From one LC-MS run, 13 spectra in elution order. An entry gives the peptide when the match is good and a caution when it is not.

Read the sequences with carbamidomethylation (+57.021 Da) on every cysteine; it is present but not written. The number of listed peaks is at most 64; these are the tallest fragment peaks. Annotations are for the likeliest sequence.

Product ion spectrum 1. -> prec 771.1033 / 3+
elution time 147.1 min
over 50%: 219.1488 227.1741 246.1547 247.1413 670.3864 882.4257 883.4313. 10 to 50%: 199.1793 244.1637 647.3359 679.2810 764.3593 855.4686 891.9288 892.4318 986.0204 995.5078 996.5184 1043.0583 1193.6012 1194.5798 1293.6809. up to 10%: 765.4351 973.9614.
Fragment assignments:
ion	m/z
y6+	670.3864
y2+	246.1547
b2+	227.1741
y8+	855.4686
y18++	986.0204
a2+	199.1793
Assignment: ILINKGERDGVFLGQPVLDAR selected as M+1
Conf.: highly likely, 90%
Could also be: none
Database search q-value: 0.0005

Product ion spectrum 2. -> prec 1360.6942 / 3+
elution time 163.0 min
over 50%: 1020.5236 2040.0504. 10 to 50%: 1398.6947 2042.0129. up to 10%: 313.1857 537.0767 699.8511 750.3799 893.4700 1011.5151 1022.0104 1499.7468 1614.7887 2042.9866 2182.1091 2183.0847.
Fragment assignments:
ion	m/z
b15+	1398.6947
b16+	1499.7468
b16++	750.3799
b17+	1614.7887
b15++	699.8511
Assignment: LTPRGGGTGTN[Deamidated]GQSLTDGIVVDLSRHM[Oxidation]NNILEINVEER
Conf.: about even, 45%
Could also be: none

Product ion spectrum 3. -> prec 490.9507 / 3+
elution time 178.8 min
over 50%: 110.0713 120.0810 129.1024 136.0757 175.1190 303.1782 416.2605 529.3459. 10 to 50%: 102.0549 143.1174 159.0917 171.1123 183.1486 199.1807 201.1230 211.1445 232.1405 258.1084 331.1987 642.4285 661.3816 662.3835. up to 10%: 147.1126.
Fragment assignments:
ion	m/z
y5+	529.3459
y4+	416.2605
y3+	303.1782
y1+	175.1190
a2+	143.1174
y6+	642.4285
y2+	232.1405
internal SL	201.1230
b2+	171.1123
internal EQ	258.1084
immonium E	102.0549
Assignment: GLAEQESLILIAGR selected as M+1
Conf.: highly likely, 95%
Could also be: none
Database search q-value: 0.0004

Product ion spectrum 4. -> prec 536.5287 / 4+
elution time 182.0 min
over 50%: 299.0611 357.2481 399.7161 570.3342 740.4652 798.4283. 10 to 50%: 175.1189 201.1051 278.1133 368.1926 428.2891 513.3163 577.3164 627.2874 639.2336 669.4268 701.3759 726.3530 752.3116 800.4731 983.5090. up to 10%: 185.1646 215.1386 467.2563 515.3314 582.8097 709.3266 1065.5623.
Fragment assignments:
ion	m/z
y7+	798.4283
y5+	570.3342
y7++	399.7161
y6+	701.3759
internal YGG	278.1133
internal PGVN	368.1926
b6+	627.2874
y4+	513.3163
b7+	726.3530
y1+	175.1189
y10+	983.5090
b7-NH3+	709.3266
Assignment: QMPGVNVVAVYGGAPMGPQLR selected as M+2
Conf.: highly likely, 85%
Could also be: none
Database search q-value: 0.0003

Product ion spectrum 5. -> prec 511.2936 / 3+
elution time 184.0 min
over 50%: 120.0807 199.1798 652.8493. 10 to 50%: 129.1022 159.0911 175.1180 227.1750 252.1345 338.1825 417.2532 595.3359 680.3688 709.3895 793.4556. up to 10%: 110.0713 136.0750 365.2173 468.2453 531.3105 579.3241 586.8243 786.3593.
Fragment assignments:
ion	m/z
a2+	199.1798
y10++	652.8493
immonium F	120.0807
b2+	227.1750
y11++	709.3895
y9++	595.3359
y6++	417.2532
b6-H2O+	680.3688
y1+	175.1180
y9-NH3++	586.8243
y8++	531.3105
Assignment: LLDQLDFELIRR selected as M+1
Conf.: almost certain, 99%
Could also be: none
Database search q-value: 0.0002

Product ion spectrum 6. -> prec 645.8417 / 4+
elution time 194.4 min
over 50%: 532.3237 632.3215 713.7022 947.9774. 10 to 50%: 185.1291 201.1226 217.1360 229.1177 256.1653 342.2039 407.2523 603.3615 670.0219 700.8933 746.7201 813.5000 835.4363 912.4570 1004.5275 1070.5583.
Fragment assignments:
ion	m/z
y18++	947.9774
y20+++	713.7022
y18+++	632.3215
y17++	912.4570
b2+	229.1177
b3+	342.2039
a2+	201.1226
y13++	700.8933
internal IA	185.1291
y19++	1004.5275
y19+++	670.0219
internal AAL	256.1653
y21+++	746.7201
Assignment: LDIVMIAGNHDSGSRIELPAALMR selected as M+1
Conf.: highly likely, 90%
Could also be: none
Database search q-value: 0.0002

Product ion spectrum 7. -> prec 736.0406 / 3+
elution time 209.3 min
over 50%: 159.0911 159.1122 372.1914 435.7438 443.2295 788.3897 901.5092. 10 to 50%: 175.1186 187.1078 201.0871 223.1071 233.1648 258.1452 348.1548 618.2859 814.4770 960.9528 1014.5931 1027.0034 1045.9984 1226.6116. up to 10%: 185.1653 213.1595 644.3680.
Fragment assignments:
ion	m/z
y8+	901.5092
y7+	814.4770
a2+	223.1071
y9+	1014.5931
internal LSG	258.1452
y1+	175.1186
y5+	644.3680
Assignment: SYDEGPESVQVLSGLNLELR selected as M+1
Conf.: highly likely, 90%
Could also be: none
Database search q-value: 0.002

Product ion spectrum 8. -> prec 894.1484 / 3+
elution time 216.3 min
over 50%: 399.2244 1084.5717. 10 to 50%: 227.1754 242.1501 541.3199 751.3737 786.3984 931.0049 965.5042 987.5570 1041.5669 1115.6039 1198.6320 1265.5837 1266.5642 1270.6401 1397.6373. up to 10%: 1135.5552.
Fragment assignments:
ion	m/z
y21++	1084.5717
b4+	399.2244
y8+	786.3984
y11+	1041.5669
internal IL	227.1754
y23++	1198.6320
Assignment: VALDIPAEHDILTHLAALPAEEAAAK selected as M+1
Conf.: about even, 60%
Could also be: none

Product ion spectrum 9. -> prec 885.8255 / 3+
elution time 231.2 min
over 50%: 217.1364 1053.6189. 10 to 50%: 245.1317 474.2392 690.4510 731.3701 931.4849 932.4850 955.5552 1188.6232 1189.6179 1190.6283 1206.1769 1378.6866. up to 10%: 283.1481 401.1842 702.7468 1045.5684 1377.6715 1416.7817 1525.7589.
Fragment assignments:
ion	m/z
y19++	1053.6189
a2+	217.1364
b2+	245.1317
b22-H2O++	1189.6179
y22++	1206.1769
y17++	955.5552
y6+	690.4510
b4-H2O+	401.1842
Assignment: MLSSMPVGEITQPIRIPN[Deamidated]GFIILK
Conf.: about even, 55%
Could also be: none

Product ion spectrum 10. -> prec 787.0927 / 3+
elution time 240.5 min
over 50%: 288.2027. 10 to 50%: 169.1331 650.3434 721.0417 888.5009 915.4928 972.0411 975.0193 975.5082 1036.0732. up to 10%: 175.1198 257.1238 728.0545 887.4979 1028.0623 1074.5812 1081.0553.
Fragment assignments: no ion series assigned
Assignment: none found

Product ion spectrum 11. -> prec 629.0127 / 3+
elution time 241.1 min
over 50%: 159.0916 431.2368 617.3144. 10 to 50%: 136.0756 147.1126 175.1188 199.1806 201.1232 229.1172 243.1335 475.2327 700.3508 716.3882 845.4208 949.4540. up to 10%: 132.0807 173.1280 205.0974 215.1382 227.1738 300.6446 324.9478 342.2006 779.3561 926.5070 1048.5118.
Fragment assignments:
ion	m/z
immonium W	159.0916
y5+	617.3144
y4+	431.2368
y7+	845.4208
y6+	716.3882
internal VT	201.1232
y1+	175.1188
a2+	199.1806
internal LE	243.1335
internal EV	229.1172
b2+	227.1738
internal VT-CO	173.1280
b9+	926.5070
internal LE-CO	215.1382
y5-NH3++	300.6446
internal LEV	342.2006
Assignment: LLLEVTDAAIEVWGAQR selected as M+1
Conf.: highly likely, 90%
Could also be: none
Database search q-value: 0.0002

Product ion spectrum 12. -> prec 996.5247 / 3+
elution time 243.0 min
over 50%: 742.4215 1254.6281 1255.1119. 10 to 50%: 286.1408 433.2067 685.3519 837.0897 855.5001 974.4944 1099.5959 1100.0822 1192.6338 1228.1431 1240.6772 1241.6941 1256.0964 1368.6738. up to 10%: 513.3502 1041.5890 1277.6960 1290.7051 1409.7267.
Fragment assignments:
ion	m/z
y7+	742.4215
y21++	1228.1431
y20++	1192.6338
b3+	286.1408
y8+	855.5001
y19++	1099.5959
b4+	433.2067
y4+	513.3502
y9+	1041.5890
y22++	1277.6960
Assignment: VADFVAWQIERPADLAYWLGGDLPKR selected as M+1
Conf.: highly likely, 90%
Could also be: none
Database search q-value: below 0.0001

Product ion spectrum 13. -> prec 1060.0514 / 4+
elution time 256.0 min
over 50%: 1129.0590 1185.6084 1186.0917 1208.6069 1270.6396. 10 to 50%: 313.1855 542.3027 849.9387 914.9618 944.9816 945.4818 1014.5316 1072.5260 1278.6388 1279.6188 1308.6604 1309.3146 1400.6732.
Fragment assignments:
ion	m/z
y22++	1129.0590
y35+++	1270.6396
y34+++	1208.6069
y23++	1185.6084
y10++	542.3027
y24++	1278.6388
b4+	313.1855
y20++	1014.5316
y17++	849.9387
Assignment: AGLALWGSNRPSILGWWLNDTVEGSSLVGDGQASAQPLRR selected as M+2
Conf.: about even, 55%
Could also be: none

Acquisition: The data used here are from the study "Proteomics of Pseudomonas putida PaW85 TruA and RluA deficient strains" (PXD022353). Source species: Pseudomonas putida KT2440. Sample conditions: strain: PaW85 (KT2440 isogenic); material: whole cells; genotype: truA deletion; medium: M9 glucose + casamino acids; time: mid-log phase. Digestion of the proteins employed trypsin. MS instrument: LTQ Orbitrap XL.